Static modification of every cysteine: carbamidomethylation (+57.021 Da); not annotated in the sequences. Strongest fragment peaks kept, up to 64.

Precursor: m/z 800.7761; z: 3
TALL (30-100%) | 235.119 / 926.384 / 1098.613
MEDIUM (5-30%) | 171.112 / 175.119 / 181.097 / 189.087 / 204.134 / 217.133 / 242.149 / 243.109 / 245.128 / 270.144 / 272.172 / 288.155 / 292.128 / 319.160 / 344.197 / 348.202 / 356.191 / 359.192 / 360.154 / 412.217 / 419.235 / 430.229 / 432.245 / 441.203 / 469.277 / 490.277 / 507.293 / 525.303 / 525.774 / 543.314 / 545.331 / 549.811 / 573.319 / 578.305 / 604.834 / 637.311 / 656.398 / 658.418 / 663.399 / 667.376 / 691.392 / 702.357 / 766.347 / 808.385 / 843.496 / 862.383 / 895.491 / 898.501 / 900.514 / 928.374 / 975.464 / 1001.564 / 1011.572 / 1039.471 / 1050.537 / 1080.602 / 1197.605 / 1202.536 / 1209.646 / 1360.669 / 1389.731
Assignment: STVAALLQNLYQPTGGQLLLDGK (very high)
Modified residues: none; Elemental formula: C107H178N28O34; Mass error: +0.2 ppm; Bond coverage: 17 of 22; Protein: Antigen peptide transporter 1 (TAP1, Q03518); Location: 545-567; Taxon: Homo sapiens; Observed mass: 2399.306 Da; Residues the ladder does not order: S1-T2, Q8-N9, Y11-Q12, G16-Q17, G22-K23
Annotated peaks: 1098.613 [y11], 549.811 [y11²⁺], 270.144 [b3-H2O], 900.514 [y9], 1011.572 [b10], 1080.602 [y11-H2O], 356.191 [LQN internal], 204.134 [y2], 1209.646 [y12-NH3], 543.314 [b6], 242.149 [LQ internal], 525.303 [b6-H2O], 604.834 [y12-H2O²⁺], 1001.564 [y10], 359.192 [b4], 319.160 [y3], 432.245 [y4], 430.229 [b5], 412.217 [b5-H2O], 292.128 [YQ internal], 189.087 [b2], 898.501 [b9], 1389.731 [y13], 545.331 [y5], 469.277 [LLQN internal], 288.155 [b3], 243.109 [QN internal], 171.112 [VA internal], 843.496 [y8], 656.398 [b7], 658.418 [y6]
Another precursor seems to contribute: PFVPHIPFDFYLCEM(ox)AFPR (3+, m/z 800.38): 175.119 [y1], 245.128 [b2], 272.172 [y2], 344.197 [b3], 490.277 [y4], 578.305 [b5], 637.311 [y5], 691.392 [b6], 926.384 [y7], 1039.471 [y8], 1050.537 [b9], 1197.605 [b10], 1202.536 [y9], 1360.669 [b11]

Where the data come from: Sample species: Homo sapiens. Sample details: material: cultured cells; medium: RPMI 1640 with 10% fetal calf serum. The proteins had been digested by trypsin. Fragmentation | HCD.